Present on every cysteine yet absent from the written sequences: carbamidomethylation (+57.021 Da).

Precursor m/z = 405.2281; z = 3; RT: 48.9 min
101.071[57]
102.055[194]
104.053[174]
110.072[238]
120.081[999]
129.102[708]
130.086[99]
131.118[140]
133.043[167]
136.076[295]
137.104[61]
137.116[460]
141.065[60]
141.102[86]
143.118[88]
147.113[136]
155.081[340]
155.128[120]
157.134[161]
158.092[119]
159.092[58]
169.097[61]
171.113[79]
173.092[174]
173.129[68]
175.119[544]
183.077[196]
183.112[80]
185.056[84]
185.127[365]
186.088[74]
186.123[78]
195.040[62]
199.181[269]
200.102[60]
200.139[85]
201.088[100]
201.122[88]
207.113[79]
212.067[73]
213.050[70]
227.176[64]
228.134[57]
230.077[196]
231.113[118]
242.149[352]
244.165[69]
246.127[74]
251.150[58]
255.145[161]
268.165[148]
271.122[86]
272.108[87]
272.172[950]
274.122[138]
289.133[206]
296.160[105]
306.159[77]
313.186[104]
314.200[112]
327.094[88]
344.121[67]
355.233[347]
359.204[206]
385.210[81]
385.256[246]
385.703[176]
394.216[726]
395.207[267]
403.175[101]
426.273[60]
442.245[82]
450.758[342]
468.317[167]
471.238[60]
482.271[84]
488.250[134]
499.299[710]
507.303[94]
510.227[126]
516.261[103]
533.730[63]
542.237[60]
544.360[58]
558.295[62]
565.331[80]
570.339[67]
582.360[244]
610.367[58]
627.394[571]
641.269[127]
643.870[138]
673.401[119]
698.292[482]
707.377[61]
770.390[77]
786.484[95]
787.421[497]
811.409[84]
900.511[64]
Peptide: EAIICKNIPR
Posterior probability: 99%
Other contenders: none
Modified residues: only the fixed ones; Formula: C52H92N16O15S; Share of listed intensity explained: 38%; Bond coverage: 8 of 9; Precursor neutral mass: 1212.662 Da; Order not fixed by the main ion series: E1-A2
Annotated peaks: 102.055: a1, 133.043: imm(C(cam)), 158.092: y1-NH3, 173.092: a2, 175.119: y1, 183.077: b2-H2O, 201.088: b2, 255.145: y2-NH3, 272.172: y2, 296.160: b3-H2O, 314.200: y5^2+, 385.256: y3, 385.703: y6-NH3^2+, 394.216: y6^2+, 403.175: CKN internal, 442.245: y7-NH3^2+, 450.758: y7^2+, 482.271: y4-NH3, 499.299: y4, 507.303: y8^2+, 516.261: ICKN internal, 610.367: y5-NH3, 627.394: y5, 770.390: y6-NH3, 787.421: y6, 811.409: b7-H2O, 900.511: y7

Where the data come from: In terms of species, the sample is from Homo sapiens. Conditions of this sample: material: prostate tissue, FFPE radical prostatectomy; extract: whole cell protein extract, FASP digest; method: super-SILAC spike-in, SAX fractionation, Q Exactive. Protein digestion was performed with trypsin. Dissociation method: HCD.